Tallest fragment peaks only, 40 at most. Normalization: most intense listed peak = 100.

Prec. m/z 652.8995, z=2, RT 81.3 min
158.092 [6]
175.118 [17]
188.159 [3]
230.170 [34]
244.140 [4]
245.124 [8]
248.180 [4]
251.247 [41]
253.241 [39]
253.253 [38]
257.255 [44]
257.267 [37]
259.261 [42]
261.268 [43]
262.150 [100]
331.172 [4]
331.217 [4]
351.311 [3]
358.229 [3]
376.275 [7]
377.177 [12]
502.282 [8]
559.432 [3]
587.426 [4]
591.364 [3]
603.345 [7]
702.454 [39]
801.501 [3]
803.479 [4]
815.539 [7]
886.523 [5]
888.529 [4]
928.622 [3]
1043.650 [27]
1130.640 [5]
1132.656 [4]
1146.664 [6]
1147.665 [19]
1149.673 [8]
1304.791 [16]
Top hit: (tmt)-K(tmt)DILN(deam)SR (confidence 0.99)
Intensity explained: 43%
Cleavages seen: 6 of 6
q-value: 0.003
Observed mass: 1303.784 Da
Order not shown by the fragments: none
What each peak is: 175.12 y1; 262.15 y2; 377.18 y3; 603.35 y5; 587.43 b1; 702.45 b2; 815.54 b3; 928.62 b4; 1043.65 b5; 158.09 y1-NH3; 244.14 y2-H2O; 245.12 y2-NH3; 559.43 a1; 1304.79 prec; 230.17 whole tag

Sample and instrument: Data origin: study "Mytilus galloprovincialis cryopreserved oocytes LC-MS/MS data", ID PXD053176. The sample derives from Mytilus galloprovincialis. Experimental condition: material: oocytes; multiplexed conditions: seawater control, DMSO 1.5 M, ethylene glycol 1.5 M, each cryoprotectant with flash freezing or monitored slow freezing; fraction: 5. Enzyme used for proteolysis: trypsin. Acquired on LTQ Orbitrap Elite.